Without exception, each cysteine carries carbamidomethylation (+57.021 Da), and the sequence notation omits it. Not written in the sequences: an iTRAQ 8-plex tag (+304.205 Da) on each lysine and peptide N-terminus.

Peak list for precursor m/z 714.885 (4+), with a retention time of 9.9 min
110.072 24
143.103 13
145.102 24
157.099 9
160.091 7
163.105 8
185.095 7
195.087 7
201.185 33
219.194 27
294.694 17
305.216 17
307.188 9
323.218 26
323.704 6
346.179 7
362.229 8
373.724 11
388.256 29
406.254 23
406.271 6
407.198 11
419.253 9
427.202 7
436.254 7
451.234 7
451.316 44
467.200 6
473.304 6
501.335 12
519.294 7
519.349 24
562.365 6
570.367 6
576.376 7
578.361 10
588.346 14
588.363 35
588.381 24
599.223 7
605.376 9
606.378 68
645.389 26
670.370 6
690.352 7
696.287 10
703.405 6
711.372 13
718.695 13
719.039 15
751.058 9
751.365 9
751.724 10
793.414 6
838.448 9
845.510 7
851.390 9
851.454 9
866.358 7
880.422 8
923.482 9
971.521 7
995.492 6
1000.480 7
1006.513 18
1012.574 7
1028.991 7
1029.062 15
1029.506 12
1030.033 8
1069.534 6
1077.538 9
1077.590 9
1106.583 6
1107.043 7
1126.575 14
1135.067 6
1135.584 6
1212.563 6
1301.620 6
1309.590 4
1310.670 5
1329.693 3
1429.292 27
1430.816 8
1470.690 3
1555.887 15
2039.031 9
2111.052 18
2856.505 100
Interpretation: TLSPPPDSSDQRPTVEVTGHK
Chance of being right: 99%
Molecular formula: C109[13C]14H202N34[15N]2O41
Monoisotopic mass: 2855.5239 Da
Matched intensity: 47%
Bonds covered: 12 of 20
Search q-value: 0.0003
Protein match: Exosome complex component CSL4 C-terminal domain-containing protein (Ahy_A09g043936, A0A445BJA9)
Precursor neutral mass: 2855.511 Da
Fragment matches: {"2856.505": "p", "606.378": "b3", "451.316": "y1", "588.363": "b3-H2O", "645.389": "y3", "588.381": "y2", "110.072": "H immonium", "519.349": "b2", "406.254": "b1", "2111.052": "b17", "1006.513": "b16(2+)", "294.694": "y2(2+)", "1555.887": "y11", "1126.575": "b19-NH3(2+)", "718.695": "y17(3+)", "501.335": "b2-H2O", "373.724": "y4(2+)", "751.058": "y18(3+)", "1077.538": "y17(2+)", "2039.031": "y16-H2O", "845.510": "y5", "519.294": "y11(3+)", "1012.574": "b7", "1106.583": "b18(2+)", "793.414": "b12(2+)", "570.367": "y2-H2O", "1135.067": "b19(2+)"}

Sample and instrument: Derived from Arachis hypogaea. Conditions of this sample: run type: fraction series; material: shell; extract: high-pH reversed-phase peptide fraction; itraq channels: mixed treatment conditions. Enzyme: trypsin. Acquisition was done on TripleTOF 5600.